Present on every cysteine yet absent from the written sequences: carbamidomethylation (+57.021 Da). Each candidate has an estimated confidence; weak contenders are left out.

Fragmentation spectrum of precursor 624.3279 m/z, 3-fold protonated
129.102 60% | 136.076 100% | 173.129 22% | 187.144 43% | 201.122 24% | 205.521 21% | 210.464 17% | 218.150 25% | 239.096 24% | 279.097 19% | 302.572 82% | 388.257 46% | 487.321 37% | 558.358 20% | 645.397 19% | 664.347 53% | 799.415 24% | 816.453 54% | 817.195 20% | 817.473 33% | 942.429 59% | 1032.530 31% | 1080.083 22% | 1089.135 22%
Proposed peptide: KWYSVYDLGNSAVGLAK (0.99)
Elemental formula: C87H131N21O25; Calculated mass: 1869.9625 Da; Matched intensity: 59%; Bonds covered: 8 of 16; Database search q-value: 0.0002; Protein's organism: Aspergillus brasiliensis; Order taken from the database: K1-V5, Y6-D7, G9-N10, G14-L15, A16-K17
Peaks accounted for: 218.15 [y2] | 388.26 [y4] | 487.32 [y5] | 558.36 [y6] | 645.40 [y7] | 816.45 [y9] | 664.35 [b5] | 942.43 [b7] | 129.10 [y1-H2O] | 201.12 [y2-NH3] | 279.10 [internal-YD] | 136.08 [Y immonium]

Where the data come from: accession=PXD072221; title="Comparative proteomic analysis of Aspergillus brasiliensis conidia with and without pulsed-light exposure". This one is from Aspergillus brasiliensis CBS 101740. Sample details: strain: CBS 101740; material: conidia; treatment: pulsed light; dose: 1.24 J/cm2. Proteins were proteolysed with trypsin. Data acquired on Q Exactive HF.